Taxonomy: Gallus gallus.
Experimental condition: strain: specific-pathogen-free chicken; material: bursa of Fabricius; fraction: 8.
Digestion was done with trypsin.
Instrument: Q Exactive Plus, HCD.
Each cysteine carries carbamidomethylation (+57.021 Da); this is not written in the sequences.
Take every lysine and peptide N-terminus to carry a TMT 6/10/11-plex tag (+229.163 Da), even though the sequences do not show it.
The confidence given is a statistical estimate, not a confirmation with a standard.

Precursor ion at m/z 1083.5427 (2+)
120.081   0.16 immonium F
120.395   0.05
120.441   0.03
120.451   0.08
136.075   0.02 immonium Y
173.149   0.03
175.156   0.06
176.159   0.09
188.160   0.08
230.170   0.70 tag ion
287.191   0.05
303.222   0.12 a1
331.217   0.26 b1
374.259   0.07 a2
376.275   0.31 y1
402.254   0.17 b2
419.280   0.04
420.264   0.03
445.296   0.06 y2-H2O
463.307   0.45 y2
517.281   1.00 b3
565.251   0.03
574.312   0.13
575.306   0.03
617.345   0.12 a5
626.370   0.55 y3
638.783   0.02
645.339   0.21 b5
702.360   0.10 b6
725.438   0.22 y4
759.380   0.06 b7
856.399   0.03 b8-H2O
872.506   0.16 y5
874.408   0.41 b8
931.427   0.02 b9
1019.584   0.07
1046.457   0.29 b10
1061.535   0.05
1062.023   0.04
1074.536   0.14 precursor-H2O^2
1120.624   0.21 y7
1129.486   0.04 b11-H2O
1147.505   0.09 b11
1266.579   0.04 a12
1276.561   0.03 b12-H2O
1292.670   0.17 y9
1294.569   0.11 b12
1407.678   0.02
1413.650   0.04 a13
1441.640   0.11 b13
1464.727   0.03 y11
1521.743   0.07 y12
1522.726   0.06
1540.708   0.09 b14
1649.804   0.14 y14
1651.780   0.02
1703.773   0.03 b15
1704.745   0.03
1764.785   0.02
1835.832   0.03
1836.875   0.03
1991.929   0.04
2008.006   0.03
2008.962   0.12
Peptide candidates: {"TAN[Deamidated]GAGGDGDTFFVYSK": "99%"}
Calculated mass: 2165.0683 Da
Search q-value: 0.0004
Measured neutral mass: 2165.071 Da